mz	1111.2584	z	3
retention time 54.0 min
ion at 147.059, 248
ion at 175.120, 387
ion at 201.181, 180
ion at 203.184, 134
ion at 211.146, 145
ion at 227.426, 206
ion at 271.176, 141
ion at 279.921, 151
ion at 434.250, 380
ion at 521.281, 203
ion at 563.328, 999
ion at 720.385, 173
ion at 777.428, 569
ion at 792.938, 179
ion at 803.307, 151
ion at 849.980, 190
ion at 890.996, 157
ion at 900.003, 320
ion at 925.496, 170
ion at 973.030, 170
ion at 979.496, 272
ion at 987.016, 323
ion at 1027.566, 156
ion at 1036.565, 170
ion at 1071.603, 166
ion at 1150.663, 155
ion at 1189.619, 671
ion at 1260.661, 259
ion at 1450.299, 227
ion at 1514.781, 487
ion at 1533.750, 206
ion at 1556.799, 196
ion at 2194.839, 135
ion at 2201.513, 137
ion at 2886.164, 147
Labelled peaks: 175.120 = y1 | 211.146 = int PL | 271.176 = y2-NH3 | 434.250 = b1 | 521.281 = b2 | 563.328 = y4 | 720.385 = b4 | 777.428 = y6 | 792.938 = b13^2 | 890.996 = b15-H2O^2 | 900.003 = b15^2 | 979.496 = y8 | 987.016 = b16^2 | 1027.566 = b17-H2O^2 | 1036.565 = b17^2 | 1071.603 = b7-NH3 | 1189.619 = y10 | 1260.661 = y11 | 1533.750 = y13
Potential peptides:
1) [iTRAQ8plex]-ESAQVLRPGSPASLTC[Propionamide]VAPLSDVDFQLR | uncertain
Precursor neutral mass: 3330.753 Da

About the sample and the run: In terms of species, the sample is from Capra hircus. Recorded for this sample: strain: Anhui white goat; material: ovary; itraq mix: prepubertal and pubertal ovaries. Digestion was done with trypsin. The mass spectrometer used for acquisition was Q Exactive HF.